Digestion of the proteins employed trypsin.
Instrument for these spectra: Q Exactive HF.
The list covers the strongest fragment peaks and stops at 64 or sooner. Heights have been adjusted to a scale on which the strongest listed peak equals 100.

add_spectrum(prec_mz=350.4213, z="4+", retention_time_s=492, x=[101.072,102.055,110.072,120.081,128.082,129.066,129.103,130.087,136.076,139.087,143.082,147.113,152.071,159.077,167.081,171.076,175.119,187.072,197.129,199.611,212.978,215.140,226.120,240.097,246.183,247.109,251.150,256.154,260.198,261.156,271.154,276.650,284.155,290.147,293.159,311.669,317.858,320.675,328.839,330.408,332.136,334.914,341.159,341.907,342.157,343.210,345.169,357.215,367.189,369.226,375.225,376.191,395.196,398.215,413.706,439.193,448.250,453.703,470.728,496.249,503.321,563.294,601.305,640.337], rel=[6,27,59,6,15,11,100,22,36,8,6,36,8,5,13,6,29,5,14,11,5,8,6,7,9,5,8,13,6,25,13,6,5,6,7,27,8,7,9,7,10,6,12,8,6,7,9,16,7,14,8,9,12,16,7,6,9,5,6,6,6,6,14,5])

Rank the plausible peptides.
NTDKNGEELHGGK
Reliability: firm
Next best: none in contention

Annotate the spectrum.
102.055,Imm-E
110.072,Imm-H
129.103,y1-H2O
130.087,y1-NH3
147.113,y1
199.611,y4^2+
256.154,y5^2+
261.156,y3
311.669,y6-H2O^2+
320.675,y6^2+
376.191,y7-H2O^2+
395.196,y11^3+
398.215,y4
413.706,y8^2+
470.728,y9^2+
640.337,y6